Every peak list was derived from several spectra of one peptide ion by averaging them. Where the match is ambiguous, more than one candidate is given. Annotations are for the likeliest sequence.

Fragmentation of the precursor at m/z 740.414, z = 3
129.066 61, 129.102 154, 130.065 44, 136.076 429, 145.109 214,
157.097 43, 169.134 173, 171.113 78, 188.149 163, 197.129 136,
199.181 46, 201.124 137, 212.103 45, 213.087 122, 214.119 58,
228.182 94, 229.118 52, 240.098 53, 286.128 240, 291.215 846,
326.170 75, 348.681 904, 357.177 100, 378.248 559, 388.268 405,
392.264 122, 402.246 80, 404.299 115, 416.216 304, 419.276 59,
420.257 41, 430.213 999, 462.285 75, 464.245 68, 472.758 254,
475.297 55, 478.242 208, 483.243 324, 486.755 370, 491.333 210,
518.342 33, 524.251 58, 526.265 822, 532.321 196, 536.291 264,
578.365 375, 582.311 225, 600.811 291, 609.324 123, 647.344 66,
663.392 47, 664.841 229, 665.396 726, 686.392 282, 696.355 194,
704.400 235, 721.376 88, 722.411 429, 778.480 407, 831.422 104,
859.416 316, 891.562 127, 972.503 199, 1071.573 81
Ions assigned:
y1 +K[iTRAQ4plex] 291.215
y2 +S 378.248
y3 +L 491.333
y4 +S 578.365
y5 +S 665.396
y6 +L 778.480
y7 +L 891.562
b4 483.243
b5 +V 582.311
b6 +N 696.355
b6^2+ 348.681
b7 +Y 859.416
b7^2+ 430.213
b8 +I 972.503
b8^2+ 486.755
b9 +V 1071.573
b9^2+ 536.291
b10^2+ +E 600.811
b11^2+ +Q 664.841
b12^2+ +L 721.376
b8-NH3^2+ 478.242
a7 831.422
internal LS 201.124
internal VN 214.119
internal VE 229.118
internal VEQ 357.177
Y immonium 136.076
whole tag 145.109
Peptide: [iTRAQ4plex]-GGSHVNYIVEQLLSSLSK[iTRAQ4plex]
Chance of being right: 0.99
Molecular formula: C93[13C]6H163N25[15N]2O30 | Share of listed intensity explained: 63% | Backbone bonds with an ion: 14 of 17

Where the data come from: Organism(s): Plasmodium falciparum. Peptide fragmentation: HCD.